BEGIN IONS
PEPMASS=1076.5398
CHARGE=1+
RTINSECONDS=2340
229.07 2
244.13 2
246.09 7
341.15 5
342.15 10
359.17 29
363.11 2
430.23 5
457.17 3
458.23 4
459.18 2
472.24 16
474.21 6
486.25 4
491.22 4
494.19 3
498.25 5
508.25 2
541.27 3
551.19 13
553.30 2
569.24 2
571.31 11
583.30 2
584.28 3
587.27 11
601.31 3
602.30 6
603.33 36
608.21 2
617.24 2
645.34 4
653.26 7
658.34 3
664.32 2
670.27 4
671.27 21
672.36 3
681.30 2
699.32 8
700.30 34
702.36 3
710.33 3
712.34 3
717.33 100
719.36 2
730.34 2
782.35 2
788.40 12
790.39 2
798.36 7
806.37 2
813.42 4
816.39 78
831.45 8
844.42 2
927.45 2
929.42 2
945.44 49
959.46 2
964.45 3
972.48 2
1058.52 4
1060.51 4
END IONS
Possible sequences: {"NMIDKDVEL": "99%"}
Calculated monoisotopic mass: 1075.5220 Da
Precursor mass error: +9.8 ppm
Intensity explained: 68%
Bond coverage: 7 of 8
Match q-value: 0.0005
Protein's organism: Homo sapiens
Precursor neutral mass: 1075.533 Da
Stretches of unproven order: N1-M2
Fragment ions: internal DK (244.13), b2 (246.09), b3 (359.17), b4-17 (457.17), internal IDKD (472.24), b4 (474.21), b5-18 (584.28), b5 (602.30), y5 (603.33), b6-18 (699.32), b6-17 (700.30), b6 (717.33), a7 (788.40), y7-18 (813.42), b7 (816.39), y7 (831.45), b8-18 (927.45), b8 (945.44), p-18 (1058.52)

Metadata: The sample derives from Homo sapiens. The peptides were analyzed without enzymatic digestion. Mass spectrometer used: timsTOF SCP.